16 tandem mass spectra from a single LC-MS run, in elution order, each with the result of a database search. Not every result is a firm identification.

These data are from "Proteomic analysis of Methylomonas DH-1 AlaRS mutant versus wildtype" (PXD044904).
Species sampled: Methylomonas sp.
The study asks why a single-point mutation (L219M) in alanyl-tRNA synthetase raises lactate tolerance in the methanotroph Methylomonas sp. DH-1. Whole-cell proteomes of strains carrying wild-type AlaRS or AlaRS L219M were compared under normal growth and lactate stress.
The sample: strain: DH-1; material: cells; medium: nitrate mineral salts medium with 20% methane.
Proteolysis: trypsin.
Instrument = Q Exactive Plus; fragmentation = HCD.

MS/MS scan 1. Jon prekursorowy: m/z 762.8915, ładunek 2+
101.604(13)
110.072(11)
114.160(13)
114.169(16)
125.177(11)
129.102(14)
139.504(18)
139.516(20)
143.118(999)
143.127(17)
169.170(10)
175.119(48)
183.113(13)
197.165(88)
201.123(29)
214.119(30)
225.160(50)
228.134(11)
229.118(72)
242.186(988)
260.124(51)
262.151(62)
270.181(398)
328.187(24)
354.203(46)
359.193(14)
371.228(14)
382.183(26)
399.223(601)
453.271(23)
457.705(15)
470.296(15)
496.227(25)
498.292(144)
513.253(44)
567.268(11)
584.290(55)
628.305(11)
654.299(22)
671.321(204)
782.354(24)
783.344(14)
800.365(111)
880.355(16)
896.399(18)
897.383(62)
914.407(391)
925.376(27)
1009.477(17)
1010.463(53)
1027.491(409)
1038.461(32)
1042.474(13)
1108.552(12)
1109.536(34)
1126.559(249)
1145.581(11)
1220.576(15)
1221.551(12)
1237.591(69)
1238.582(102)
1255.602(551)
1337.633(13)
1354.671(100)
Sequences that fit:
#1 (+57.02)-LVEVINESANHSR - fairly high, 85%
Assignments: 143.118 [a(1)]; 242.186 [a(2)]; 399.223 [b(3)]; 1255.602 [y(11)]; 1027.491 [y(9)]; 270.181 [b(2)]; 914.407 [y(8)]; 671.321 [y(6)]; 498.292 [b(4)]; 800.365 [y(7)]; 1238.582 [y(11)-NH3]; 1354.671 [y(12)]; 229.118 [internal VE]; 1237.591 [y(11)-H2O]; 897.383 [y(8)-NH3]; 262.151 [y(2)]; 584.290 [y(5)]; 1010.463 [y(9)-NH3]; 175.119 [y(1)]; 513.253 [y(4)]; 201.123 [internal VE-CO]; 382.183 [y(3)-NH3]; 496.227 [y(4)-NH3]; 782.354 [y(7)-H2O]; 328.187 [internal VEV]; 654.299 [y(6)-NH3]; 896.399 [y(8)-H2O]; 1009.477 [y(9)-H2O]; 470.296 [a(4)]; 457.705 [y(8)++]; 371.228 [a(3)]; 783.344 [y(7)-NH3]; 1337.633 [y(12)-NH3]; 228.134 [internal IN]; 110.072 [imm H]; 628.305 [y(11)++]; 567.268 [y(5)-NH3]

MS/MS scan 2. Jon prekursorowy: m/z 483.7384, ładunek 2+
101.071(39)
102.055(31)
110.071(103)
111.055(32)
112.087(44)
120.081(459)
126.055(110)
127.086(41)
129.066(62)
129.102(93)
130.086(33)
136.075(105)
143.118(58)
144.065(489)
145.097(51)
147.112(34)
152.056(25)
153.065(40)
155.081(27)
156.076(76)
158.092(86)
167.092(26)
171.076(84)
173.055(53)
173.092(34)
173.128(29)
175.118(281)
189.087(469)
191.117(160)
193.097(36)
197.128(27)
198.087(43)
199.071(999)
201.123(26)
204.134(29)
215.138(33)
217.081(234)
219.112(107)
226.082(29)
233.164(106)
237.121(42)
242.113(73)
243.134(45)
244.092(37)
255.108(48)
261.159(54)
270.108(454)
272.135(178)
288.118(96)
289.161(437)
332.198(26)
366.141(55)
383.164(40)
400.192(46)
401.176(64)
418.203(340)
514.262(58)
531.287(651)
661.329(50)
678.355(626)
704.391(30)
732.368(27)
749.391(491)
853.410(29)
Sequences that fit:
#1 DTAFLENR picked at isotope +1 - high, 99%
Assignments: 199.071 [b(2)-H2O]; 531.287 [y(4)]; 678.355 [y(5)]; 749.391 [y(6)]; 189.087 [a(2)]; 120.081 [imm F]; 270.108 [b(3)-H2O]; 289.161 [y(2)]; 418.203 [y(3)]; 175.118 [y(1)]; 217.081 [b(2)]; 272.135 [y(2)-NH3]; 191.117 [internal AF-CO]; 219.112 [internal AF]; 233.164 [internal FL-CO]; 288.118 [b(3)]; 158.092 [y(1)-NH3]; 401.176 [y(3)-NH3]; 514.262 [y(4)-NH3]; 261.159 [internal FL]; 145.097 [internal TA-CO]; 661.329 [y(5)-NH3]; 400.192 [y(3)-H2O]; 243.134 [internal LE]; 112.087 [imm R-NH3]; 244.092 [internal EN]; 173.092 [internal TA]; 215.138 [internal LE-CO]; 102.055 [imm E]; 226.082 [internal EN-H2O]; 155.081 [internal TA-H2O]; 732.368 [y(6)-NH3]; 332.198 [internal AFL]

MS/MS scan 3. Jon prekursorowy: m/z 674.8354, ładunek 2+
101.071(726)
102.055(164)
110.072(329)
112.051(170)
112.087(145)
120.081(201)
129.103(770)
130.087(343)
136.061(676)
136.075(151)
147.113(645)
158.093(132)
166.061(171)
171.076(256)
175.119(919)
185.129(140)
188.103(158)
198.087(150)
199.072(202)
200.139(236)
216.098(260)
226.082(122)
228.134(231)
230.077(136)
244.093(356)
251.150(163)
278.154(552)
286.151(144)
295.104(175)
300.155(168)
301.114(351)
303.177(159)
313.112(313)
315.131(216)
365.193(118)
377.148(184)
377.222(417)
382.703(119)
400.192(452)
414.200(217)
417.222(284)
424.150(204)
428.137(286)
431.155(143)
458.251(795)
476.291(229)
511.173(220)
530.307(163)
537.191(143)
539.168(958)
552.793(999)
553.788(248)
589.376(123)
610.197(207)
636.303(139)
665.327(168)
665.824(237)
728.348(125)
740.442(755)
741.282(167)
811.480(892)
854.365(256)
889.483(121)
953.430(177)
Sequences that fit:
#1 QSNENDALVVMK picked at isotope +1 - high, 99%
Assignments: 129.103 [y(1)-H2O]; 101.071 [a(1)]; 147.113 [y(1)]; 278.154 [y(2)]; 377.222 [y(3)]; 301.114 [internal NDA]; 130.087 [y(1)-NH3]; 313.112 [b(3)-NH3]; 216.098 [b(2)]; 854.365 [b(8)-H2O]; 665.824 [precursor-NH3++]; 476.291 [y(4)]; 414.200 [internal NDAL]; 199.072 [b(2)-NH3]; 953.430 [b(9)-H2O]; 300.155 [internal DAL]; 665.327 [precursor-H2O++]; 741.282 [b(7)-H2O]; 102.055 [imm E]; 188.103 [a(2)]; 198.087 [b(2)-H2O]; 589.376 [y(5)]; 889.483 [y(8)]

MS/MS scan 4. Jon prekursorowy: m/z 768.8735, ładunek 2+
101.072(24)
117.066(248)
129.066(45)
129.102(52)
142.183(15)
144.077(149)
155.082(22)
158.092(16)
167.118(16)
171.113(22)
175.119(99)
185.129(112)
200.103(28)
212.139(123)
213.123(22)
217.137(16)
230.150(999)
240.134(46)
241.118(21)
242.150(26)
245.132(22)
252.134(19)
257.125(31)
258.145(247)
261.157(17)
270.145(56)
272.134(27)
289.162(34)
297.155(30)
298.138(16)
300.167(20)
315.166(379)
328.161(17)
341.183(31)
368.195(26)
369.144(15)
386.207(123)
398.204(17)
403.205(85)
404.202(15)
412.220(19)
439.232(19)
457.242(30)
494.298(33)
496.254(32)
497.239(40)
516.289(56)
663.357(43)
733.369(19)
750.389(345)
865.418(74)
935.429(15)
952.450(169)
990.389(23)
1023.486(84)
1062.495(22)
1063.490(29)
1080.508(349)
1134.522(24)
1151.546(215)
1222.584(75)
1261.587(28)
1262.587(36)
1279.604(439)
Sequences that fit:
#1 (+57.02)-SIGAAGASDSFINNR - low, 50%
Assignments: 230.150 [a(2)]; 1279.604 [y(13)]; 315.166 [b(3)]; 1080.508 [y(10)]; 750.389 [y(6)]; 117.066 [a(1)]; 258.145 [b(2)]; 1151.546 [y(11)]; 952.450 [y(8)]; 386.207 [b(4)]; 175.119 [y(1)]; 403.205 [y(3)]; 1023.486 [y(9)]; 1222.584 [y(12)]; 865.418 [y(7)]; 516.289 [y(4)]; 240.134 [b(2)-H2O]; 129.066 [internal GA]; 663.357 [y(5)]; 1262.587 [y(13)-NH3]; 289.162 [y(2)]; 496.254 [b(6)-H2O]; 257.125 [internal GAAG]; 297.155 [b(3)-H2O]; 457.242 [b(5)]; 1063.490 [y(10)-NH3]; 200.103 [internal GAA]; 1261.587 [y(13)-H2O]; 272.134 [y(2)-NH3]; 368.195 [b(4)-H2O]; 242.150 [internal IGA]; 101.072 [internal GA-CO]; 171.113 [internal IG]; 1062.495 [y(10)-H2O]; 733.369 [y(6)-NH3]; 439.232 [b(5)-H2O]; 158.092 [y(1)-NH3]; 935.429 [y(8)-NH3]

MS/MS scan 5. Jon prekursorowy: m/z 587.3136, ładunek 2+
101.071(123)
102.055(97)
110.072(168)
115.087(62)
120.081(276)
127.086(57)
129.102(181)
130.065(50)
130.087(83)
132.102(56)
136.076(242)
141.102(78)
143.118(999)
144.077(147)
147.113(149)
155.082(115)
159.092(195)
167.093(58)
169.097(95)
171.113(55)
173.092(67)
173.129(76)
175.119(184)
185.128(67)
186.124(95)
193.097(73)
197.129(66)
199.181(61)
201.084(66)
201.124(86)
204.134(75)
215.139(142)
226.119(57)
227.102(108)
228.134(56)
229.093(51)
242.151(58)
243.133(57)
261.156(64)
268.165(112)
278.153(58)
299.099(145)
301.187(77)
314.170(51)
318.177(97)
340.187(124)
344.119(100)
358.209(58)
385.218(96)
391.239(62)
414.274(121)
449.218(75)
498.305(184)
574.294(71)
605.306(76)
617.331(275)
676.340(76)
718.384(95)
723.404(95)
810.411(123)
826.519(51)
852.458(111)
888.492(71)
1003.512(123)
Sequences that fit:
#1 (+57.02)-IDGITPEIMK - fairly high, 90%
Assignments: 143.118 [a(1)]; 617.331 [y(5)]; 129.102 [y(1)-H2O]; 147.113 [y(1)]; 340.187 [internal PEI]; 1003.512 [y(9)]; 102.055 [imm E]; 718.384 [y(6)]; 130.087 [y(1)-NH3]; 888.492 [y(8)]; 391.239 [y(3)]; 278.153 [y(2)]; 171.113 [b(1)]

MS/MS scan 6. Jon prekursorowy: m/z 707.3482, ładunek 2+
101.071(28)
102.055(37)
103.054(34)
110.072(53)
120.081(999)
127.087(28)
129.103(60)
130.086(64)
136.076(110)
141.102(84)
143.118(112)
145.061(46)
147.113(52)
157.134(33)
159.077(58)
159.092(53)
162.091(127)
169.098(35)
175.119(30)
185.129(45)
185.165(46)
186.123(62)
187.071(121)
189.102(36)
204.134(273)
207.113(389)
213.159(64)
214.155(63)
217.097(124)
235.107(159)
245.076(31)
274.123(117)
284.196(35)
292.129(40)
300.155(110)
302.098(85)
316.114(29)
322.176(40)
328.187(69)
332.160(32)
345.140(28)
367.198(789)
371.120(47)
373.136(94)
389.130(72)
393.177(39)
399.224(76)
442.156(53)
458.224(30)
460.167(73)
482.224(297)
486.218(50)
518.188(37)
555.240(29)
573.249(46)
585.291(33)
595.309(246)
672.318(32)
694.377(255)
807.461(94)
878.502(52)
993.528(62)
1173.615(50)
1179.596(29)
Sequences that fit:
#1 FSGEDAIVIDYK(+57.02) - very low, 35%
#2 FSGEDAIVID(+57.02)YK - very low, 5%
Assignments (top candidate): 120.081 [imm F]; 367.198 [y(2)]; 207.113 [a(2)]; 482.224 [y(3)]; 204.134 [y(1)]; 694.377 [y(5)]; 595.309 [y(4)]; 235.107 [b(2)]; 217.097 [b(2)-H2O]; 187.071 [internal GE]; 136.076 [imm Y]; 300.155 [internal DAI]; 807.461 [y(6)]; 373.136 [internal GEDA]; 302.098 [internal GED]; 399.224 [internal DAIV]; 389.130 [internal SGED]; 328.187 [internal VID]; 213.159 [internal IV]; 186.123 [y(1)-H2O]; 993.528 [y(8)]; 159.077 [internal GE-CO]; 878.502 [y(7)]; 185.165 [internal IV-CO]; 145.061 [internal SG]; 185.129 [internal AI]; 292.129 [b(3)]; 518.188 [b(5)-H2O]; 102.055 [imm E]; 284.196 [internal AIV]; 157.134 [internal AI-CO]; 245.076 [internal ED]; 316.114 [internal EDA]; 1179.596 [y(10)]

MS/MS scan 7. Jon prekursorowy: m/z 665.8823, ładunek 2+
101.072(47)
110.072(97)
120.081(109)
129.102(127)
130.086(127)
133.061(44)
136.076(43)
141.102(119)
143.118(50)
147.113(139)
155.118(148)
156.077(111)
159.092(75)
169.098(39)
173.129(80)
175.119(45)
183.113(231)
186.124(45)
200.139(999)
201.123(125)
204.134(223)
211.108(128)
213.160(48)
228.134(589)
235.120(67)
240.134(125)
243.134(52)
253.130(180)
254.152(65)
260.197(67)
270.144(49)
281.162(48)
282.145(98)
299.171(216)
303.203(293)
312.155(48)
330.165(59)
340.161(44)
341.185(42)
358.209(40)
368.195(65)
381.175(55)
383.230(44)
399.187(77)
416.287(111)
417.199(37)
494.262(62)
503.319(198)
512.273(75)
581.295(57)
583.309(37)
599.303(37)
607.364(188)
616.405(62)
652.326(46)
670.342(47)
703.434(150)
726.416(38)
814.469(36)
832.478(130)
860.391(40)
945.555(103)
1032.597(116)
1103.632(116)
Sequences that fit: unknown

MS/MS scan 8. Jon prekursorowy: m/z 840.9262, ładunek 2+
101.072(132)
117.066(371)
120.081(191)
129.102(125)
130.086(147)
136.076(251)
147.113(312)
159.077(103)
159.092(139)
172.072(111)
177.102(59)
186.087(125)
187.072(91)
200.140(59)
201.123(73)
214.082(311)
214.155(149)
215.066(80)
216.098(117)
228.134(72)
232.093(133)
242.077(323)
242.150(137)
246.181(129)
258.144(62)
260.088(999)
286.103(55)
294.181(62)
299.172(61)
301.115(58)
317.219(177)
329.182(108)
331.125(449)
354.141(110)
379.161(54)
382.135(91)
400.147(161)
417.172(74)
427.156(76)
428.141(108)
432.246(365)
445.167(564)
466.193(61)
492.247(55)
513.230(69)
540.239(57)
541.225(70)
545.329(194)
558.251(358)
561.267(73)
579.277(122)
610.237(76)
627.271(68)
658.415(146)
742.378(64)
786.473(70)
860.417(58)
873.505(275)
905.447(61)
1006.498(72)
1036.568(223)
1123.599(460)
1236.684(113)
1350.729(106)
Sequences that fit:
#1 (+57.02)-SDANLSYSQLIDAVK - medium, 65%
#2 SD(+57.02)ANLSYSQLIDAVK - very low, 5%
Assignments (top candidate): 260.088 [b(2)]; 445.167 [b(4)]; 1123.599 [y(10)]; 331.125 [b(3)]; 117.066 [a(1)]; 432.246 [y(4)]; 558.251 [b(5)]; 242.077 [b(2)-H2O]; 147.113 [y(1)]; 873.505 [y(8)]; 136.076 [imm Y]; 1036.568 [y(9)]; 545.329 [y(5)]; 317.219 [y(3)]; 214.155 [internal QL-CO]; 130.086 [y(1)-NH3]; 658.415 [y(6)]; 242.150 [internal QL]; 232.093 [a(2)]; 101.072 [imm Q]; 246.181 [y(2)]; 186.087 [internal AN]; 129.102 [y(1)-H2O]; 216.098 [internal SQ]; 1236.684 [y(11)]; 428.141 [b(4)-NH3]; 329.182 [internal SQL]; 1350.729 [y(12)]; 159.077 [internal DA-CO]; 187.072 [internal DA]; 427.156 [b(4)-H2O]; 417.172 [a(4)]; 201.123 [internal LS]; 228.134 [internal NL]; 786.473 [y(7)]; 541.225 [b(5)-NH3]; 627.271 [b(6)-H2O]; 299.172 [internal ANL]; 466.193 [internal SYSQ]; 200.140 [internal NL-CO]; 301.115 [internal DAN]; 540.239 [b(5)-H2O]; 492.247 [internal YSQL]; 379.161 [internal YSQ]

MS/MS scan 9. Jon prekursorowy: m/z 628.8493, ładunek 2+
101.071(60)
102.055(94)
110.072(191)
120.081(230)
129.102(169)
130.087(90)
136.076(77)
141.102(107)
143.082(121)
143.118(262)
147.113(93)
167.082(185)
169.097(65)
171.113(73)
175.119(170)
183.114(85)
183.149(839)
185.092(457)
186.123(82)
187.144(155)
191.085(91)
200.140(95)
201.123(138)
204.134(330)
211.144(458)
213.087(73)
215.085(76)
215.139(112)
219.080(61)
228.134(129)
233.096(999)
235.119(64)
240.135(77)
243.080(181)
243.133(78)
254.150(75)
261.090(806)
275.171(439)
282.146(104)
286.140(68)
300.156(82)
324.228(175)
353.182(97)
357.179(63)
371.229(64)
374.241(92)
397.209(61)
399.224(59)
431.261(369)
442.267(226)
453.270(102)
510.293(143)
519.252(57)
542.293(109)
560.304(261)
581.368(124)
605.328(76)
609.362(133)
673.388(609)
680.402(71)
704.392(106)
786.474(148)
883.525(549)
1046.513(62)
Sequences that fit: no confident match

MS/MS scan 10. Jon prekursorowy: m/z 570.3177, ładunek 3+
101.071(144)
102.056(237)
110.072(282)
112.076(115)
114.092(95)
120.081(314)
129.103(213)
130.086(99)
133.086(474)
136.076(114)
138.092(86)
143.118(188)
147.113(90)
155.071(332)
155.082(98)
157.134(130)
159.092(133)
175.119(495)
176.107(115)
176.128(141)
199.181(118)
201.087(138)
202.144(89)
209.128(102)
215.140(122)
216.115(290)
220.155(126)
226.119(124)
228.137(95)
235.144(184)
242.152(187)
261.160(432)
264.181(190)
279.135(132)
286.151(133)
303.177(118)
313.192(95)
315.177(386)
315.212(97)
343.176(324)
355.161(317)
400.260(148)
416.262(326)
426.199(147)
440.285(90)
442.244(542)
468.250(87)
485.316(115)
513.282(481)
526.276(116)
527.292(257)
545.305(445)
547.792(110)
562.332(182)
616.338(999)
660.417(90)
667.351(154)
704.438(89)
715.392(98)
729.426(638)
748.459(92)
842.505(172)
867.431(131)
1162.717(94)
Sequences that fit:
#1 (+57.02)-WVVAPGAELLAEIQR - medium, 75%
Assignments: 616.338 [y(5)]; 729.426 [y(6)]; 442.244 [b(3)]; 175.119 [y(1)]; 513.282 [b(4)]; 545.305 [y(4)]; 315.177 [a(2)]; 416.262 [y(3)]; 343.176 [b(2)]; 355.161 [internal PGAE]; 216.115 [a(1)]; 527.292 [y(4)-H2O]; 102.056 [imm E]; 242.152 [internal IQ]; 842.505 [y(7)]; 667.351 [b(6)]; 101.071 [imm Q]; 201.087 [internal AE]; 286.151 [y(2)-NH3]; 159.092 [imm W]; 867.431 [b(8)]; 226.119 [internal APG]; 303.177 [y(2)]; 155.082 [internal PG]

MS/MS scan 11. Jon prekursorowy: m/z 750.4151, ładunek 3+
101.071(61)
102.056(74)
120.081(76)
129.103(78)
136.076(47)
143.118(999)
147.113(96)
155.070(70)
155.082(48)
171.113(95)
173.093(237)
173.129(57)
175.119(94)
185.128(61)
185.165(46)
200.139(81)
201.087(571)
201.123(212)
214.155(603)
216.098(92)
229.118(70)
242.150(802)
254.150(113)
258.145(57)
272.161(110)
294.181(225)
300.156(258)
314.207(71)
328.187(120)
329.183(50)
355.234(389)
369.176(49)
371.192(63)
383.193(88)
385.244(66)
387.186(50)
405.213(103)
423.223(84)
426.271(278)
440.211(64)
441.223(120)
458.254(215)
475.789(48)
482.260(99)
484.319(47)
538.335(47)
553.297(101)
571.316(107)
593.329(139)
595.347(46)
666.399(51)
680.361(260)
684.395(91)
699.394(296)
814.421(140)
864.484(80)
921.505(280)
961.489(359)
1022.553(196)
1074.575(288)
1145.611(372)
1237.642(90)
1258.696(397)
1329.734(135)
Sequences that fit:
#1 AEVASLLVDISQTGLASGLEFK picked at isotope +1 - fairly high, 90%
Assignments: 242.150 [internal GLA]; 201.087 [b(2)]; 921.505 [y(9)]; 680.361 [y(6)]; 300.156 [b(3)]; 173.093 [a(2)]; 294.181 [y(2)]; 1022.553 [y(10)]; 593.329 [y(5)]; 328.187 [internal LVD]; 272.161 [a(3)]; 405.213 [y(3)-H2O]; 553.297 [b(6)-H2O]; 147.113 [y(1)]; 216.098 [internal ASG]; 684.395 [b(7)]; 1237.642 [y(12)]; 423.223 [y(3)]; 864.484 [y(8)]; 129.103 [y(1)-H2O]; 120.081 [imm F]; 102.056 [imm E]; 314.207 [internal SLL]; 385.244 [internal ASLL]; 440.211 [b(5)-H2O]; 371.192 [b(4)]; 101.071 [imm Q]; 258.145 [internal VAS]; 387.186 [internal EVAS]; 329.183 [internal ISQ]

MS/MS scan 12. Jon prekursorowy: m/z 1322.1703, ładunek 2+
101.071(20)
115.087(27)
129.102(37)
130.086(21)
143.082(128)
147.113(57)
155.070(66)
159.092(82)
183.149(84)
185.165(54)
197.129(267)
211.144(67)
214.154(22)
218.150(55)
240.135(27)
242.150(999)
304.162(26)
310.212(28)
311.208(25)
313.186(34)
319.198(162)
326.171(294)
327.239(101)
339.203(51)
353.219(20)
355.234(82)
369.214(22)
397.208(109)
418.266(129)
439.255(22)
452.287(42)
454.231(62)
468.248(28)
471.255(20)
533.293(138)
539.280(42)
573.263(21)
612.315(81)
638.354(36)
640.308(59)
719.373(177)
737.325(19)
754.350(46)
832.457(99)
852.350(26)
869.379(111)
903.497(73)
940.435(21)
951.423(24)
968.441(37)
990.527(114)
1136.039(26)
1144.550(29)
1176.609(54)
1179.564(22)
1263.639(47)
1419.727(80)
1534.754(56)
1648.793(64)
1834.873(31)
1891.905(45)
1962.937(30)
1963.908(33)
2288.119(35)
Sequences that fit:
#1 AAVIPLDAGWNDVGSWSALWDVTAK picked at isotope +1 - high, 99%
Assignments: 242.150 [b(3)]; 326.171 [internal PLD]; 719.373 [y(6)]; 319.198 [y(3)]; 533.293 [y(5)]; 418.266 [y(4)]; 143.082 [b(2)]; 990.527 [y(9)]; 397.208 [internal PLDA]; 327.239 [a(4)]; 832.457 [y(7)]; 183.149 [internal IP-CO]; 355.234 [b(4)]; 159.092 [imm W]; 1419.727 [y(13)]; 903.497 [y(8)]; 211.144 [internal IP]; 1648.793 [y(15)]; 454.231 [internal PLDAG]; 640.308 [internal PLDAGW]; 147.113 [y(1)]; 1534.754 [y(14)]; 218.150 [y(2)]; 1176.609 [y(10)]; 1263.639 [y(11)]; 1891.905 [y(17)]; 452.287 [b(5)]; 129.102 [y(1)-H2O]; 2288.119 [y(21)]; 1834.873 [y(16)]; 1962.937 [y(18)]; 1144.550 [y(21)++]; 310.212 [internal VIP]; 115.087 [a(2)]; 1136.039 [y(21)-NH3++]; 439.255 [internal IPLD]; 214.154 [a(3)]; 130.086 [y(1)-NH3]

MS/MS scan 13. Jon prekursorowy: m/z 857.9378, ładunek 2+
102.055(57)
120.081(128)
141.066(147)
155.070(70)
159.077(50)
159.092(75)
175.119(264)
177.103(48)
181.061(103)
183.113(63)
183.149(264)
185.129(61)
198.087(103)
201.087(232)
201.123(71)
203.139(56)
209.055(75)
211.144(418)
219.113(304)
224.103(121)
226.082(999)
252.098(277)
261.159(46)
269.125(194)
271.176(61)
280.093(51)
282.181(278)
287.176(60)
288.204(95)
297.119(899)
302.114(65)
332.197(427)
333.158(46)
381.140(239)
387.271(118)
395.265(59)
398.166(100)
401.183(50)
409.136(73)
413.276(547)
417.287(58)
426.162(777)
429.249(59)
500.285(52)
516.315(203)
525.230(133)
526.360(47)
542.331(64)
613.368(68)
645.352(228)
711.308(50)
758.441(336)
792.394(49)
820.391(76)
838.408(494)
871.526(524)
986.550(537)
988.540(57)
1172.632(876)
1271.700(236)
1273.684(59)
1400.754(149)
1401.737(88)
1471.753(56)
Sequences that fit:
#1 E(+57.02)GAEVWDILEEVIR - low, 45%
Assignments: 226.082 [b(2)-H2O]; 297.119 [b(3)-H2O]; 1172.632 [y(9)]; 426.162 [b(4)-H2O]; 986.550 [y(8)]; 871.526 [y(7)]; 758.441 [y(6)]; 175.119 [y(1)]; 1271.700 [y(10)]; 201.087 [internal AE]; 645.352 [y(5)]; 516.315 [y(4)]; 1400.754 [y(11)]; 525.230 [b(5)-H2O]; 387.271 [y(3)]; 288.204 [y(2)]; 159.092 [imm W]; 302.114 [internal WD]; 271.176 [y(2)-NH3]; 102.055 [imm E]; 159.077 [a(1)]; 711.308 [b(6)-H2O]; 401.183 [internal VWD]

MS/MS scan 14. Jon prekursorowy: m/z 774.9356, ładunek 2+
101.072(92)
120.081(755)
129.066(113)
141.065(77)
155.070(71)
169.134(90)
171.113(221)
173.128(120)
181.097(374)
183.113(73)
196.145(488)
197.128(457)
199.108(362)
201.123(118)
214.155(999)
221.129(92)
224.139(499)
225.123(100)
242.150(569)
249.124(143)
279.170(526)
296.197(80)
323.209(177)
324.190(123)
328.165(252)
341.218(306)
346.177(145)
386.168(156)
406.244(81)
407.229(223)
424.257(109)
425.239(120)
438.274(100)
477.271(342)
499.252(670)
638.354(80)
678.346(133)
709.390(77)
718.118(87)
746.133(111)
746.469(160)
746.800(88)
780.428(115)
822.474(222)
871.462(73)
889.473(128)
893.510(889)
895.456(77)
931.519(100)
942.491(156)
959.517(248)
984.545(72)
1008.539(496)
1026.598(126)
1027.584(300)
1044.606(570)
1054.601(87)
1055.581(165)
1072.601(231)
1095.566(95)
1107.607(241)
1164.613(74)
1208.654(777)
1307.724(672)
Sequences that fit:
#1 QLVTVDAPLIPTFI with a sodium ion in place of a proton (+21.982 Da) (unlocalised) - fairly high, 90%
Assignments: 214.155 [a(2)]; 1208.654 [y(11)]; 120.081 [imm F]; 1307.724 [y(12)]; 1044.606 [a(10)]; 242.150 [b(2)]; 279.170 [y(2)]; 224.139 [b(2)-H2O]; 1008.539 [y(9)]; 181.097 [internal PT-H2O]; 199.108 [internal PT]; 477.271 [y(4)]; 341.218 [b(3)]; 328.165 [internal PTF-H2O]; 959.517 [b(9)]; 1107.607 [y(10)]; 1072.601 [b(10)]; 171.113 [internal PT-CO]; 323.209 [b(3)-H2O]; 1055.581 [b(10)-NH3]; 942.491 [b(9)-NH3]; 346.177 [internal PTF]; 249.124 [internal TF]; 678.346 [b(6)]; 324.190 [b(3)-NH3]; 173.128 [internal VT-CO]; 425.239 [b(4)-NH3]; 201.123 [internal VT]; 424.257 [b(4)-H2O]; 225.123 [b(2)-NH3]; 931.519 [a(9)]; 221.129 [internal TF-CO]; 101.072 [a(1)]; 1054.601 [b(10)-H2O]; 183.113 [internal VT-H2O]

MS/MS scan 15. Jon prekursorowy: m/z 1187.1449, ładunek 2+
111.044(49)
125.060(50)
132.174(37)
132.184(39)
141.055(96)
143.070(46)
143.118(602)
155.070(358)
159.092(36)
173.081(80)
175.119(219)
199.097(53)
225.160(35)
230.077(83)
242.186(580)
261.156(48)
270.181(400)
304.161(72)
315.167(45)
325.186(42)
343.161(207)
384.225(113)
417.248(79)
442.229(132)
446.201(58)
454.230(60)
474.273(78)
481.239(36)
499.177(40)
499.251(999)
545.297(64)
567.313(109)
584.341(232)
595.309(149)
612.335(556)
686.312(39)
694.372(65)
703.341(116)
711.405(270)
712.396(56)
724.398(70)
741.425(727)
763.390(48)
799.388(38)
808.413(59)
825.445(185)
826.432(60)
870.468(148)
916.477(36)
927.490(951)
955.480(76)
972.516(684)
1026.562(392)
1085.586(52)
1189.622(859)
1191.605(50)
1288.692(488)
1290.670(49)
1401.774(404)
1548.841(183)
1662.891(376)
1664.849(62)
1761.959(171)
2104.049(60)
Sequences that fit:
#1 (+57.02)-LVNDLVNFLVYVGEPVQLER - medium, 65%
Assignments: 499.251 [b(4)]; 927.490 [y(8)]; 1189.622 [y(10)]; 741.425 [y(6)]; 972.516 [b(8)]; 143.118 [a(1)]; 242.186 [a(2)]; 612.335 [b(5)]; 1288.692 [y(11)]; 1401.774 [y(12)]; 270.181 [b(2)]; 1026.562 [y(9)]; 1662.891 [y(14)]; 711.405 [b(6)]; 584.341 [a(5)]; 175.119 [y(1)]; 343.161 [internal NDL]; 825.445 [b(7)]; 1548.841 [y(13)]; 1761.959 [y(15)]; 595.309 [y(10)++]; 870.468 [y(7)]; 442.229 [internal VNDL]; 384.225 [b(3)]; 567.313 [internal PVQLE]; 230.077 [internal ND]; 417.248 [y(3)]; 474.273 [internal LVNF]; 955.480 [b(8)-NH3]; 304.161 [y(2)]; 724.398 [y(6)-NH3]; 694.372 [b(6)-NH3]; 454.230 [internal EPVQ]; 808.413 [b(7)-NH3]; 325.186 [internal PVQ]; 481.239 [b(4)-H2O]

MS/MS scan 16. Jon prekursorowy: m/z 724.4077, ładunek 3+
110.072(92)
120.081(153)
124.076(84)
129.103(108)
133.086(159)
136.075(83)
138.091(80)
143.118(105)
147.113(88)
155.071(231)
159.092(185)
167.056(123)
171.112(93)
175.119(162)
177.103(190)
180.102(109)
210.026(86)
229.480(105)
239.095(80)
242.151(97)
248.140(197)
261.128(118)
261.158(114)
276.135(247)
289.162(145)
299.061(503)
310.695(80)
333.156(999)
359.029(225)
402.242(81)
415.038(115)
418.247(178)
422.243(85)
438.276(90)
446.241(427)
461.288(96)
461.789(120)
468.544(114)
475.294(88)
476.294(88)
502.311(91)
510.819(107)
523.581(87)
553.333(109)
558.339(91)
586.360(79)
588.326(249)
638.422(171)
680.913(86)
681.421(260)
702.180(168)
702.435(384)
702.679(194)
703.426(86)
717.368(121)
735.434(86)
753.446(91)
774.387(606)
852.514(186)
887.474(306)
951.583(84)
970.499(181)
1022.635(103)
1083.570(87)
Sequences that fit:
#1 LPIGATLSVVALM(+15.99)IGEWINR picked at isotope +2 - very low, 35%
#2 LPIGATISVVALM(+15.99)IGEWINR picked at isotope +2 - very low, 30%
#3 LPIGATISVVALM(+15.99)LGEWINR picked at isotope +2 - very low, 30%
Assignments (top candidate): 774.387 [y(6)]; 887.474 [y(7)]; 588.326 [y(4)]; 852.514 [b(9)]; 159.092 [imm W]; 175.119 [y(1)]; 289.162 [y(2)]; 717.368 [y(5)]; 553.333 [b(6)]; 1022.635 [b(11)]; 242.151 [internal IGA]; 753.446 [b(8)]; 735.434 [b(8)-H2O]; 951.583 [b(10)]; 402.242 [y(3)]